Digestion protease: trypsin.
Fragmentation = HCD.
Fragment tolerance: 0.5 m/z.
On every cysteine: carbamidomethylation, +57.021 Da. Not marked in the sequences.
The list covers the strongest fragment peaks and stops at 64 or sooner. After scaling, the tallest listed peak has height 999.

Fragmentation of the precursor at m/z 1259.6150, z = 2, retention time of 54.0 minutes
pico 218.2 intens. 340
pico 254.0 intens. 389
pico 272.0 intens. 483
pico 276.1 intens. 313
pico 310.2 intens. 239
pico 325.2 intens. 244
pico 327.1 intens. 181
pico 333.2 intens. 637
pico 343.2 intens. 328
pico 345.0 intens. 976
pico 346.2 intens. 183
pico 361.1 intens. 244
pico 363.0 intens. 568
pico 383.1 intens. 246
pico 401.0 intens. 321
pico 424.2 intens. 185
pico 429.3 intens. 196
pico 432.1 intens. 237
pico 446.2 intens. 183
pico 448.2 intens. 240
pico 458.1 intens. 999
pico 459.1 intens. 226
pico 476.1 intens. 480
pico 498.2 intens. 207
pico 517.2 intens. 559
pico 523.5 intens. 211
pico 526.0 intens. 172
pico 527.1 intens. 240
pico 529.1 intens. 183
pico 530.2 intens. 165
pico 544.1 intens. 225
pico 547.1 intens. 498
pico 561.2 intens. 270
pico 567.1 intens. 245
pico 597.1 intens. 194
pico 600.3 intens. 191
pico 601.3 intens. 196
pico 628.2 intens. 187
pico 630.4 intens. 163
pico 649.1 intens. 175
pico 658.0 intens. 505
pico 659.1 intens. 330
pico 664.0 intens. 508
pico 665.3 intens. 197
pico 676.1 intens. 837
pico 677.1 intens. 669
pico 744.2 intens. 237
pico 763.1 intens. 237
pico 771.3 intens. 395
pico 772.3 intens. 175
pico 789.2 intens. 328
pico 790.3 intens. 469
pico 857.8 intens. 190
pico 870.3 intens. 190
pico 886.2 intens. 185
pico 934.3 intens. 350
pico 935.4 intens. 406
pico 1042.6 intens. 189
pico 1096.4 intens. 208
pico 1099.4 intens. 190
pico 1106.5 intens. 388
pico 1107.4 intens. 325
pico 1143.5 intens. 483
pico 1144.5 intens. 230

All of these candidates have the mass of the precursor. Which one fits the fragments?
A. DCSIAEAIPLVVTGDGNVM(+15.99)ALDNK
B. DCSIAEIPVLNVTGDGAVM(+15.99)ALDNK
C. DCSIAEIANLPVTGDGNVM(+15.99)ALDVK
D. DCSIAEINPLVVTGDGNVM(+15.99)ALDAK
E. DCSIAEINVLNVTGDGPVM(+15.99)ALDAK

D. For the b and y ions, the match counts are 6 for A, 9 for B, 7 for C, 14 for D and 12 for E.

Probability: 99%
Peaks accounted for:
* 458.1 = b4-H2O
* 345.0 = b3-H2O
* 676.1 = b6
* 333.2 = y3
* 363.0 = b3
* 517.2 = y5
* 664.0 = y6
* 547.1 = b5
* 476.1 = b4
* 771.3 = b7-H2O
* 1106.5 = y11
* 934.3 = y9
* 218.2 = y2
* 789.2 = b7
* 1107.4 = y11+i
* 276.1 = b2
* 448.2 = a4
* 763.1 = y7
* 459.1 = b4-H2O+i
* 1096.4 = b10-NH3
* 886.2 = b8-NH3
* 446.2 = y4
* 529.1 = b5-H2O
* 772.3 = b7-H2O+i